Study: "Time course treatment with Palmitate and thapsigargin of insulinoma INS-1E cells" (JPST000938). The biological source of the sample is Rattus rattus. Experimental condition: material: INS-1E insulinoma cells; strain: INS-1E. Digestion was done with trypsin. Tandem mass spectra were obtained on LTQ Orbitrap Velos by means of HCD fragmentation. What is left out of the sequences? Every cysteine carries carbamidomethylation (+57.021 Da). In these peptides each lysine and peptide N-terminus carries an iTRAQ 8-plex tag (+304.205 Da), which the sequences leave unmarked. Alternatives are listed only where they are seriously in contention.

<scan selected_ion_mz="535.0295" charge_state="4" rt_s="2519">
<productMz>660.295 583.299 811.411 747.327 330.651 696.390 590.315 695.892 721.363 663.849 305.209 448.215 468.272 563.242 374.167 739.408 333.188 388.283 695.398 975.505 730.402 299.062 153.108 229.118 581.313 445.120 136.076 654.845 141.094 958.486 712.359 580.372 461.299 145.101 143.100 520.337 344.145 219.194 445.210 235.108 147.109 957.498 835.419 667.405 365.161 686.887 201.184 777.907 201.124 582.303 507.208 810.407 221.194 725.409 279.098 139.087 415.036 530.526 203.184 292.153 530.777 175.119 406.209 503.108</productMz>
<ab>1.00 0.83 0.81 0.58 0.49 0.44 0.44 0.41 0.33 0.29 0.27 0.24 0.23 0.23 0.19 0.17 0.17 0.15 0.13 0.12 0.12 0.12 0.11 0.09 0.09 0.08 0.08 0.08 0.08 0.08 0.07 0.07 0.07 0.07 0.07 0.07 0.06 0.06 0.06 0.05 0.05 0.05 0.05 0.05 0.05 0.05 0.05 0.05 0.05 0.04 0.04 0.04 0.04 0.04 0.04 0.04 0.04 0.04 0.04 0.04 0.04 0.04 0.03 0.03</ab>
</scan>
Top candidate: YDLDFKSPDDASR
Confidence: 0.99
Other contenders: none
PTMs: only the fixed ones | Theoretical neutral mass: 2136.0949 Da | Matched intensity: 84% | Cleavages seen: 11 of 12 | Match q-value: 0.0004 | Neutral mass: 2136.089 Da
Peak assignments:
| m/z | ion |
|---|---|
| 175.119 | y1 +R |
| 333.188 | y3 +AS |
| 448.215 | y4 +D |
| 563.242 | y5 +D |
| 660.295 | y6 +P |
| 330.651 | y6++ |
| 747.327 | y7 +S |
| 374.167 | y7++ |
| 590.315 | y8++ +K |
| 663.849 | y9++ +F |
| 721.363 | y10++ +D |
| 777.907 | y11++ +L |
| 835.419 | y12++ +D |
| 468.272 | b1 +Y |
| 583.299 | b2 +D |
| 696.390 | b3 +L |
| 811.411 | b4 +D |
| 958.486 | b5 +F |
| 695.892 | b6++ +K |
| 739.408 | b7++ +S |
| 365.161 | y7-H2O++ |
| 581.313 | y8-H2O++ |
| 654.845 | y9-H2O++ |
| 712.359 | y10-H2O++ |
| 686.887 | b6-H2O++ |
| 730.402 | b7-H2O++ |
| 530.526 | p-H2O++++ |
| 530.777 | p-NH3++++ |
| 201.124 | internal DL-CO |
| 229.118 | internal DL |
| 344.145 | internal DLD |
| 520.337 | internal KS |
| 580.372 | internal FK |
| 667.405 | internal FKS |
| 695.398 | internal DFK |
| 136.076 | immonium Y |
| 305.209 | whole tag |